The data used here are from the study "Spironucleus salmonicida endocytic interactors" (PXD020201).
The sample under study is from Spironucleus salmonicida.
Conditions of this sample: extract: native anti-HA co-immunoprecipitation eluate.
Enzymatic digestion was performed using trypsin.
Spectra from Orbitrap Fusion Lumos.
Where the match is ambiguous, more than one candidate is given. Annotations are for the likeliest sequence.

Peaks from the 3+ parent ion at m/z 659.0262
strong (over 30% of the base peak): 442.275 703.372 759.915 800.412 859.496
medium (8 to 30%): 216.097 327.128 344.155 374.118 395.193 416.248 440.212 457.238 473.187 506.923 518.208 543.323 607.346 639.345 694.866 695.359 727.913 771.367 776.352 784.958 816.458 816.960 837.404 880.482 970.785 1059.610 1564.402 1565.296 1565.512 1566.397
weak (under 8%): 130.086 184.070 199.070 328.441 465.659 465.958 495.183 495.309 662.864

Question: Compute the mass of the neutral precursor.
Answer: Neutral mass = 3 × (m/z − 1.00728) = 1974.057 Da.

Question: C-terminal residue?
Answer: Arginine [R].

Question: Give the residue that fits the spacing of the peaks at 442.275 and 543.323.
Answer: They sit 101.048 apart, and that matches threonine (T) (residue mass 101.048).

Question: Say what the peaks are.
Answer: 199.070 (b2-NH3), 216.097 (b2), 327.128 (b3-NH3), 344.155 (b3), 440.212 (b4-NH3), 442.275 (y4), 457.238 (b4), 543.323 (y5), 607.346 (y12-CH4SO++), 639.345 (y12++), 694.866 (y13-NH3++), 703.372 (y13++), 727.913 (y14-CH4SO++), 759.915 (y14++), 816.458 (y15++), 859.496 (y8), 880.482 (y16++), 1059.610 (y10)

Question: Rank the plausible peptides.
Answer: TNQLIQAM(+15.99)SLSTKTPLGR (99%)

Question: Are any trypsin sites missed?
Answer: It contains 1, located after K13.

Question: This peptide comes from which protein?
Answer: Clathrin heavy chain (SS50377_14164, V6LQ88), residues 83 to 100.

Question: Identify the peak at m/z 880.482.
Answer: mz=880.482; ion=y16++; description=the last 16 residues (QLIQAMSLSTKTPLGR), charge 2+

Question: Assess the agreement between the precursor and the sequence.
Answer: theoretical_mz=659.0262; error=0.0 ppm.